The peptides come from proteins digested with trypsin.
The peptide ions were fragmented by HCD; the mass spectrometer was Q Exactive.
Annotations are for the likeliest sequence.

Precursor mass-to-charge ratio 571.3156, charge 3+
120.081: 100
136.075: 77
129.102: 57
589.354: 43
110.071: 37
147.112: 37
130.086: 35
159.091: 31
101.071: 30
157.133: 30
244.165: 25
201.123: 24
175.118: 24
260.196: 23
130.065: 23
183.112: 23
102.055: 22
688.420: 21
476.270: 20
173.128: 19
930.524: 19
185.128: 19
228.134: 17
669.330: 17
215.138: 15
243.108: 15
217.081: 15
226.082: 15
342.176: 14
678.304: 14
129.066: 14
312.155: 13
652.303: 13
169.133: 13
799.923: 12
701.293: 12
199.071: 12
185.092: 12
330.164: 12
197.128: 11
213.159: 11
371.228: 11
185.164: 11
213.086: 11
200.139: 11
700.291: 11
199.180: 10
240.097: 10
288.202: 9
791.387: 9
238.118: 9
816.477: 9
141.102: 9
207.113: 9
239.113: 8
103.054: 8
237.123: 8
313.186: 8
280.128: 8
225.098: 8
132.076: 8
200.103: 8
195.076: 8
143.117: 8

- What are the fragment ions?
  147.112 y1 +K | 260.196 y2 +L | 476.270 y4 +SE | 589.354 y5 +L | 688.420 y6 +V | 816.477 y7 +Q | 930.524 y8 +N | 799.923 y14(2+) | 185.128 b2 +LA | 313.186 b3 +Q | 669.330 b6 +QNN | 129.102 y1-H2O | 130.086 y1-NH3 | 371.228 y3-H2O | 652.303 b6-NH3 | 157.133 a2 | 312.155 int. LSE-H2O | 330.164 int. LSE | 342.176 int. NNI | 101.071 imm(Q) | 102.055 imm(E)

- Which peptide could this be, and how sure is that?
  LAQQNNINQVLSELK
Assignment confidence: 0.99

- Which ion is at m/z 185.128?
  That's b2 at m/z 185.128, in other words the first 2 residues (LA), charge 1+.

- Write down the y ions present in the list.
  y1, y2, y4, y5, y6, y7, y8 and y14.

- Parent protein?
  AP complex subunit beta (bma-apb-1, A0A0H5RZJ7), residues 342 to 356.

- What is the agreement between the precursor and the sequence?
  Referenced to the computed m/z of 571.3161, the error is -0.9 ppm.